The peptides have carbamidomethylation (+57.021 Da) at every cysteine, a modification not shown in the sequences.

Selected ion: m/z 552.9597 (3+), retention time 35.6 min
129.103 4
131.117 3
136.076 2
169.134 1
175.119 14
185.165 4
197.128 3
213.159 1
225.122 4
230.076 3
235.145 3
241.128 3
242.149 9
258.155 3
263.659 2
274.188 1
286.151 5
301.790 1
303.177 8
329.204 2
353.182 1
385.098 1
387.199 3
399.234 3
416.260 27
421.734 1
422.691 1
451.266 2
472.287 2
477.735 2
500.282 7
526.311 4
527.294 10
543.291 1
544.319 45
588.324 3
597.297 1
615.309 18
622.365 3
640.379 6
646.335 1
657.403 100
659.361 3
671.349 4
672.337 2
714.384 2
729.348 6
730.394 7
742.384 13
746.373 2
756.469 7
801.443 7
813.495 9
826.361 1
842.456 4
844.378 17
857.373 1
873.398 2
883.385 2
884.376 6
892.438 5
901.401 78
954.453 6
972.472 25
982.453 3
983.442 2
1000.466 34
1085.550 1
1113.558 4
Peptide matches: {"TRELDNDGVLQLQR": "99%"}
PTMs: none | Theoretical neutral mass: 1655.8591 Da | Explained intensity: 83% | Bond coverage: 12 of 13 | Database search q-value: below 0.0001 | Species: Sordaria macrospora | Neutral mass: 1655.857 Da | Residues the ladder does not order: T1-R2
Explained peaks: y(5) 657.403, b(8) 901.401, y(4) 544.319, b(9) 1000.466, y(3) 416.260, a(9) 972.472, b(5) 615.309, b(7) 844.378, y(1) 175.119, y(4)-NH3 527.294, int LQ 242.149, y(7) 813.495, y(2) 303.177, b(4) 500.282, y(6) 756.469, b(6) 729.348, y(5)-NH3 640.379, b(8)-NH3 884.376, y(2)-NH3 286.151, int VL-CO 185.165, y(4)-H2O 526.311, b(10) 1113.558, y(3)-NH3 399.234, b(3) 387.199, b(9)-H2O 982.453, int DN 230.076, b(2) 258.155, b(2)-NH3 241.128, b(9)-NH3 983.442, b(8)-H2O 883.385, y(5)^2 329.204, a(4) 472.287, b(7)^2 422.691, b(7)-H2O 826.361, a(10) 1085.550, int VL 213.159, b(5)-H2O 597.297
Probable second peptide in the scan: REASVAGAIAAAHYIR (3+, m/z 552.64): y(3) 451.266, b(5) 543.291, y(4) 588.324, y(5) 659.361, b(7) 671.349, y(6) 730.394, b(8) 742.384

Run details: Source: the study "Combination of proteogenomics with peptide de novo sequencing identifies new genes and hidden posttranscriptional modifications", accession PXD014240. Origin (species): Sordaria macrospora. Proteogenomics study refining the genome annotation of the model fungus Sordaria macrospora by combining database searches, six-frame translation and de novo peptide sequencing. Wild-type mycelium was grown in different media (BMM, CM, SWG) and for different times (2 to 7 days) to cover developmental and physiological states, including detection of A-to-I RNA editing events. Sample conditions: strain: R19027 (wild type); genotype: wild type; genome: PRJNA391581; material: mycelium; time: 7 days; medium: BMM liquid medium; method: trypsin digestion, pH 8. Cleavage enzyme: trypsin.